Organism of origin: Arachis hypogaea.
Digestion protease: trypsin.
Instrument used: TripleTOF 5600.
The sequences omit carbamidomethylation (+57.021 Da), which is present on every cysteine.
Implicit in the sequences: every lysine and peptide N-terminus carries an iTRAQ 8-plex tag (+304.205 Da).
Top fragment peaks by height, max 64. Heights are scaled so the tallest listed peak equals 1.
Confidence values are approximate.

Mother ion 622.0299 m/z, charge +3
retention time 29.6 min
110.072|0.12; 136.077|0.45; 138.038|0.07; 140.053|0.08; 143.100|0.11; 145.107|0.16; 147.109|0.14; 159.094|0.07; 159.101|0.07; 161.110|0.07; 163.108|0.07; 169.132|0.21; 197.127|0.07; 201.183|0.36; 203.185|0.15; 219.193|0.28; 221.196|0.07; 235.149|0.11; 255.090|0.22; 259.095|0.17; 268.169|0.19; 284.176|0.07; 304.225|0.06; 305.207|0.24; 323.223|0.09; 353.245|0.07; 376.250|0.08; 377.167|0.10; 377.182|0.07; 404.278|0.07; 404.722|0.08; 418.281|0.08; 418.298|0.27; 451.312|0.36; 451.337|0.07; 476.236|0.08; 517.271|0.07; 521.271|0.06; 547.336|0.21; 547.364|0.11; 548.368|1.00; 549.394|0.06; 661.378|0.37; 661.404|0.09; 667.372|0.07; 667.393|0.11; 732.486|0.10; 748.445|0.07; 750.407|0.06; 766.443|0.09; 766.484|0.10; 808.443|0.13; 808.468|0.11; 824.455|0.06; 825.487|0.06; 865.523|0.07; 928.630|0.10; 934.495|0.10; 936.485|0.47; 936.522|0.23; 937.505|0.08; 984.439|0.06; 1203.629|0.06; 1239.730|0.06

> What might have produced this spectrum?
IENFQPVALPK (confident)

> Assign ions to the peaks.
b1 (418.298), y1 (451.312), b2 (547.336), y2 (548.368), b3 (661.378), y4 (732.486), b4 (808.443)

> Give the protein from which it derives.
HP domain-containing protein (Ahy_A03g015563, A0A445E0T2), residues 26 to 36 (not unique: other genes encoding it, 1).

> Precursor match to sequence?
The calculated m/z equals 622.0433; accordingly, the error equals -21.5 ppm.

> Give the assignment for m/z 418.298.
Peak at m/z 418.298, assigned b1: the first residue (I), charge 1+.

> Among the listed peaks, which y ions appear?
y1, y2 and y4.